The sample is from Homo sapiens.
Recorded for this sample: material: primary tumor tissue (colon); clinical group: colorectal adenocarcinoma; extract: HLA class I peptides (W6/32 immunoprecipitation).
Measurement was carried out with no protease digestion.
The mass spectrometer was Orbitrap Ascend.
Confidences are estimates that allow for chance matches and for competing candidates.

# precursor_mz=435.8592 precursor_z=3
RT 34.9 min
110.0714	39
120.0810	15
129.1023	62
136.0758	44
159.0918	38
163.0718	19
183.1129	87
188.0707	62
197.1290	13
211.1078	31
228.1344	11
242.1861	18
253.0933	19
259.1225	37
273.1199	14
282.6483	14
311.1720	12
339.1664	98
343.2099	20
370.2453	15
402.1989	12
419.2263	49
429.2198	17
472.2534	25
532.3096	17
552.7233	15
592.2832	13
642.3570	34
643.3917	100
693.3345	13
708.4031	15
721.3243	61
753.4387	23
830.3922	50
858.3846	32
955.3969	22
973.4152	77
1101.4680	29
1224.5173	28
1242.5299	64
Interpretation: GSRQYEHDQW, probability 0.99
Formula: C56H76N18O19
Error: +1.8 ppm
Cleavages seen: 6 of 9
Source protein: Constitutive coactivator of peroxisome proliferator-activated receptor gamma (FAM120B, Q96EK7)
Location: 898-907
Organism: Homo sapiens
Precursor neutral mass: 1304.556 Da
Residues whose order the peaks leave open: G1-Q4
Peak identities:
* 973.4152 = b8
* 721.3243 = b6
* 830.3922 = a7
* 136.0758 = immonium Y
* 110.0714 = immonium H
* 159.0918 = immonium W
* 858.3846 = b7
* 1101.4680 = b9
* 955.3969 = b8-H2O
* 429.2198 = b4
* 592.2832 = b5
* 693.3345 = a6